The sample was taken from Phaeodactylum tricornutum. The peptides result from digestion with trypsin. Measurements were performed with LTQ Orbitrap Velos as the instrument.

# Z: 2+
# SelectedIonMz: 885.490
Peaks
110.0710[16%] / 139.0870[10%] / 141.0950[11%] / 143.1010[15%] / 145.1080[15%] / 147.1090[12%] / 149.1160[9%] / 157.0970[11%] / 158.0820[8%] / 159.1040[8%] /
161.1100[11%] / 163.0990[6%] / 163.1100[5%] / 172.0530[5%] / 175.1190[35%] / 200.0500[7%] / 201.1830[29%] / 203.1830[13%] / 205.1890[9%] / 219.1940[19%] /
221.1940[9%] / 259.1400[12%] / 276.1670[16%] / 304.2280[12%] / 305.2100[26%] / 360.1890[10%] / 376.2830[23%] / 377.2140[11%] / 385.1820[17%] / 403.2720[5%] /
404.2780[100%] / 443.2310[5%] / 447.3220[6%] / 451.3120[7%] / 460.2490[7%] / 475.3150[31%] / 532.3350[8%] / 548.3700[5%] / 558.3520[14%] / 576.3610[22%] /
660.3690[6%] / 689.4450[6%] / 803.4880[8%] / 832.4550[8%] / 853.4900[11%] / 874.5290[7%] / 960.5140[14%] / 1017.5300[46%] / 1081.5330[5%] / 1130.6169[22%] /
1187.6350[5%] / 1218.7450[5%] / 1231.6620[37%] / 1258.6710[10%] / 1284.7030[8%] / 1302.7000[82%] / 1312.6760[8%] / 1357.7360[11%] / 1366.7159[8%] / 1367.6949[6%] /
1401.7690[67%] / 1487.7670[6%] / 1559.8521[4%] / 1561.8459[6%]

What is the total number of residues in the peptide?
15 residues.

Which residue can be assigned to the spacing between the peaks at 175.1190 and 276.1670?
They sit 101.0480 apart, and that matches threonine (T) (residue mass 101.0477).

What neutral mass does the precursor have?
(m/z − 1.00728) × 2 = 1768.965 Da.

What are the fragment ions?
mz,ion
175.1190,y(1)
259.1400,y(2)-17
276.1670,y(2)
305.2100,intact tag
360.1890,y(3)-17
376.2830,a(1)
377.2140,y(3)
404.2780,b(1)
447.3220,a(2)
460.2490,y(4)-64
475.3150,b(2)
548.3700,a(3)
558.3520,b(3)-18
576.3610,b(3)
660.3690,y(6)-64
689.4450,b(4)
803.4880,b(6)
832.4550,y(8)-64
853.4900,prec-64(2+)
874.5290,b(7)
960.5140,y(10)-64
1017.5300,y(11)-64
1081.5330,y(11)
1130.6169,y(12)-64
1231.6620,y(13)-64
1302.7000,y(14)-64
1366.7159,y(14)

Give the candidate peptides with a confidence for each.
[iTRAQ8plex]-VATLGGAATSIM[Oxidation]TTR
Probability: 0.99